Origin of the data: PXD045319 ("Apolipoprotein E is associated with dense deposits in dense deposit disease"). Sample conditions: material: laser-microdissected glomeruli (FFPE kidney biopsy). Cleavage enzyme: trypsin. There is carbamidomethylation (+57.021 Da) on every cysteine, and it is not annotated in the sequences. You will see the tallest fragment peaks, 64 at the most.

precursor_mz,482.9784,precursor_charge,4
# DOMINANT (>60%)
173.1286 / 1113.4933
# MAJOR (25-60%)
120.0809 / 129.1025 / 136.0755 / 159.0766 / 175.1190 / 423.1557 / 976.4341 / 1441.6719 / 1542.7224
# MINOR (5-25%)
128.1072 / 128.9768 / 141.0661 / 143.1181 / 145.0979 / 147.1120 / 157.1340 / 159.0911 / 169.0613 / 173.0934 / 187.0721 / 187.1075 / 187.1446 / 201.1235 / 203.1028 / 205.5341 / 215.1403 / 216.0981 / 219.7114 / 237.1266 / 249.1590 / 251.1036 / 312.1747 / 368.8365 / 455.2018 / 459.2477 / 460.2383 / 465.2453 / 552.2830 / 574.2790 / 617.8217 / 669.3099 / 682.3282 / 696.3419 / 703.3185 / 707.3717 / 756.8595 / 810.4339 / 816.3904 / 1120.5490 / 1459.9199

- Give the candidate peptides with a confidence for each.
  TVDATSQIHCIEDFHR 0.99

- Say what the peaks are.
  120.08: immonium F; 145.10: internal AT-CO; 159.08: internal DA-CO; 173.09: internal AT; 173.13: a2; 175.12: y1; 187.07: internal DA; 201.12: b2; 216.10: internal SQ; 312.17: y2; 459.25: y3; 574.28: y4; 669.31: b12-H2O 2+; 703.32: b7; 816.39: y6; 976.43: y7; 1113.49: b10; 1441.67: y11; 1542.72: y12

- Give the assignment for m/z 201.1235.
  What appears at m/z 201.1235 is b2, namely the first 2 residues (TV), charge 1+.

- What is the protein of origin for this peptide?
  Thyroid receptor-interacting protein 6 (TRIP6, Q15654), residues 378 to 393.

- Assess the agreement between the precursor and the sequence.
  That is an error of -0.1 ppm, since the calculated m/z is 482.9784.

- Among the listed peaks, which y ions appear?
  y1, y2, y3, y4, y6, y7, y11 and y12.